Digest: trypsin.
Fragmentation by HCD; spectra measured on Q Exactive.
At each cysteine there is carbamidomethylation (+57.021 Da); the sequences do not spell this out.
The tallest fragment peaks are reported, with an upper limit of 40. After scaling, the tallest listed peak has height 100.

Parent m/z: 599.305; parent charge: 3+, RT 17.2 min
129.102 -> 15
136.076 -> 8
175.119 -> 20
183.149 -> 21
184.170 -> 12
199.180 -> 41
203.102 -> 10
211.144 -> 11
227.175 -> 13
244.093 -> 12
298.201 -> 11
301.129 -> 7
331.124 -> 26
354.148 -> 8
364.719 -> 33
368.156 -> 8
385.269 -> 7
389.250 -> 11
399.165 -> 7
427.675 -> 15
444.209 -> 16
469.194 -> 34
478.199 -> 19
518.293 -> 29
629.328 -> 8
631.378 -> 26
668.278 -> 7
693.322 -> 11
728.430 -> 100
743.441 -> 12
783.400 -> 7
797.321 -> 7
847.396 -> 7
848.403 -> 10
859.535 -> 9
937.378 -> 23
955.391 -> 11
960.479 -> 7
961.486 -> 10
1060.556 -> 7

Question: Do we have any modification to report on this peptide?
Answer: Yes: deamidation on Q12.

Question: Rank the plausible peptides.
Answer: {"TEHYHEGTIPLQ(deam)TLR": "very high"}

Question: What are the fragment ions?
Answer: 136.076 (imm Y); 175.119 (y1); 183.149 (int. IP-CO); 203.102 (a2); 211.144 (int. IP); 301.129 (int. HY); 364.719 (y6 2+); 368.156 (b3); 389.250 (y3); 399.165 (b6 2+); 427.675 (b7 2+); 469.194 (b8-H2O 2+); 478.199 (b8 2+); 518.293 (y4); 631.378 (y5); 668.278 (b5); 728.430 (y6); 783.400 (y13 2+); 797.321 (b6); 937.378 (b8-H2O); 955.391 (b8)

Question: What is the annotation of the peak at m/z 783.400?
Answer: m/z 783.400 is identified as y13 2+, representing the last 13 residues (HYHEGTIPLQTLR), charge 2+.

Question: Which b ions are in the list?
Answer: b3, b5, b6, b7 and b8.

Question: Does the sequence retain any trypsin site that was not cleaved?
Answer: Missed cleavages: none.

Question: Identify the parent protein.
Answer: Small ribosomal subunit protein uS3 (rpsC, A3DJH8, Acetivibrio thermocellus), residues 165 to 179; number of other genes with the same peptide: 1.